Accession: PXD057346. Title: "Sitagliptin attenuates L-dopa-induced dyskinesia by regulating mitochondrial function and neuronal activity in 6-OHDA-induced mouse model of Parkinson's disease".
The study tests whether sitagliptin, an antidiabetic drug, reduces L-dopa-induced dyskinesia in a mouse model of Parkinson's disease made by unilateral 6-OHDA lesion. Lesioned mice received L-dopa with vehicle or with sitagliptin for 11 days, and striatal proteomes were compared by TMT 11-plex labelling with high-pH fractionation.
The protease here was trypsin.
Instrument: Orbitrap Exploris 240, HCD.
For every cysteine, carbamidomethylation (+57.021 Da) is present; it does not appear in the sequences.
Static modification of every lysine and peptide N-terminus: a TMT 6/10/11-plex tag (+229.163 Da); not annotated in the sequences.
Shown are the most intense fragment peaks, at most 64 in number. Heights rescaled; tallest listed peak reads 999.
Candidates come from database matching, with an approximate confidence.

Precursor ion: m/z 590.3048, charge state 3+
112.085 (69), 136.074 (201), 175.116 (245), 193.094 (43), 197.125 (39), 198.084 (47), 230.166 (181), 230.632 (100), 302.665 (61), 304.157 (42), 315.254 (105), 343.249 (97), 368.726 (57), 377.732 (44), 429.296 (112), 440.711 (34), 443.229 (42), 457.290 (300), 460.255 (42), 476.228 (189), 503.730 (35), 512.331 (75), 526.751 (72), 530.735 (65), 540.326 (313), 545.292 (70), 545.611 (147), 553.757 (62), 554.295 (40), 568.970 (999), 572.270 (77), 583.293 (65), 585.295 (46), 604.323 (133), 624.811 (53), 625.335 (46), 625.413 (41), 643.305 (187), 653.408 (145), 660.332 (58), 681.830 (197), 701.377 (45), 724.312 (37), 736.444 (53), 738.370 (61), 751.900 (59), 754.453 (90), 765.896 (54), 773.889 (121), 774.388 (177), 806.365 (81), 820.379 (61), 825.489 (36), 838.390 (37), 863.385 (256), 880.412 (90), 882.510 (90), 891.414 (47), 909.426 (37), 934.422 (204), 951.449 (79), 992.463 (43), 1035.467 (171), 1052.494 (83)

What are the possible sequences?
INM(+15.99)LTAGYAERER
Posterior probability: 99%

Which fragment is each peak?
y1 = 175.116; y2 = 304.157; y3 = 460.255; y3(2+) = 230.632; y5 = 660.332; y7 = 880.412; y7(2+) = 440.711; y8 = 951.449; y8(2+) = 476.228; y9 = 1052.494; y9(2+) = 526.751; y10(2+) = 583.293; b1 = 343.249; b2 = 457.290; b3 = 604.323; y3-NH3 = 443.229; y4-NH3 = 572.270; y5-NH3 = 643.305; y6-NH3 = 806.365; y7-NH3 = 863.385; y8-NH3 = 934.422; y9-NH3 = 1035.467; b3-CH4SO = 540.326; b4-CH4SO = 653.408; b5-CH4SO = 754.453; b6-CH4SO = 825.489; b7-CH4SO = 882.510; a1 = 315.254; a2 = 429.296; p-CH4SO(3+) = 568.970; immonium R-NH3 = 112.085; immonium Y = 136.074; cleaved tag = 230.166

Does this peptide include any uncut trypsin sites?
1 altogether: after R11.

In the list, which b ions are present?
b1, b2 and b3.

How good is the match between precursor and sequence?
Error -12.1 ppm vs. calculated m/z 590.3120.

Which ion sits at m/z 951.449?
m/z 951.449 corresponds to y8, i.e. the last 8 residues (AGYAERER), charge 1+.